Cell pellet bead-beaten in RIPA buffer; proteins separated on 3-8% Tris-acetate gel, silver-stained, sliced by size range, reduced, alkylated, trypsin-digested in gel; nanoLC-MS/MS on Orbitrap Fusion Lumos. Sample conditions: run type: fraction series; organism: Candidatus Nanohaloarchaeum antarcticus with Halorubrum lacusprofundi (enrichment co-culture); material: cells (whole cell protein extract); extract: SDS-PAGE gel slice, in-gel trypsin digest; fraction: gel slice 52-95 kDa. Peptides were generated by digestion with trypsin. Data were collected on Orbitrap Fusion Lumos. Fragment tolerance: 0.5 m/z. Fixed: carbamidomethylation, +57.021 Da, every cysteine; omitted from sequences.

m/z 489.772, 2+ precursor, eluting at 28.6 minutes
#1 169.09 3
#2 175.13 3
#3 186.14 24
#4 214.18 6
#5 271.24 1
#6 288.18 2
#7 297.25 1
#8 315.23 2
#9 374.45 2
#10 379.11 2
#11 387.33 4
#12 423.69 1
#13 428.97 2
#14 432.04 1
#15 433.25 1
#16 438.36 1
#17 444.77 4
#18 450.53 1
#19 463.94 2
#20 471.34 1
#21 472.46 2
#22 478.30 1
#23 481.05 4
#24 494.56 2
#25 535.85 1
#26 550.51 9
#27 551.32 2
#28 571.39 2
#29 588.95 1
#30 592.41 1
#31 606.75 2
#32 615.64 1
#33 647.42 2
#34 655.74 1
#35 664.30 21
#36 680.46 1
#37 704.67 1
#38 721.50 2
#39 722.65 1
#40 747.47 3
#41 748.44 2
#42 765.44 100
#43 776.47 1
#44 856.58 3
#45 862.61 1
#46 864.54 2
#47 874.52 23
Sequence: NVTNYVLR - 99%
Formula: C43H71N13O13 | Calculated mass: 977.5294 Da | Backbone bonds with an ion: 7 of 7 | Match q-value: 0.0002 | Residues the ladder does not order: none
Identified fragments: y1+ 175.13 | a2+ 186.14 | b2+ 214.18 | y2+ 288.18 | y3+ 387.33 | y4+ 550.51 | y4+ isotope 551.32 | y5+ 664.30 | y6-H2O+ 747.47 | y6+ 765.44 | y7+ 864.54